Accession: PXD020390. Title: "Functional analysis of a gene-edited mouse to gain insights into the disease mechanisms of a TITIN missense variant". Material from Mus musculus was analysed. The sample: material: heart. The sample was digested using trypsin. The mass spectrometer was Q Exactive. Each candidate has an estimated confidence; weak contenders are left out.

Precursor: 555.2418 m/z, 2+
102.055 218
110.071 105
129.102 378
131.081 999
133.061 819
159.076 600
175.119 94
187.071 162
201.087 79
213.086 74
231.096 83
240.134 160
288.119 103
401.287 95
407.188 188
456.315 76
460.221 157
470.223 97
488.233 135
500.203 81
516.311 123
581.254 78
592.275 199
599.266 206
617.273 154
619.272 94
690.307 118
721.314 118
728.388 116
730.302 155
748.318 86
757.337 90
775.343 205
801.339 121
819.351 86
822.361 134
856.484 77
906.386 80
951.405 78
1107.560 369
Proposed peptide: SAETEKEMAN
Certainty: 99%
Formula: C43H72N12O20S
Precursor error: -1.4 ppm
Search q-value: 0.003
Neutral mass: 1108.469 Da
Stretches of unproven order: S1-A2, K6-E7
Interpreted peaks: y1+ = 133.061, y5+ = 592.275, y6+ = 721.314, y7+ = 822.361, y8+ = 951.405, b2+ = 159.076, b3+ = 288.119, b7+ = 775.343, b8+ = 906.386, y2-NH3+ = 187.071, b5-H2O+ = 500.203, b7-H2O+ = 757.337, a2+ = 131.081, int(AE) = 201.087, int(ET-H2O) = 213.086, int(ET) = 231.096, int(KEMA) = 460.221, int(ETEK) = 488.233, E immonium = 102.055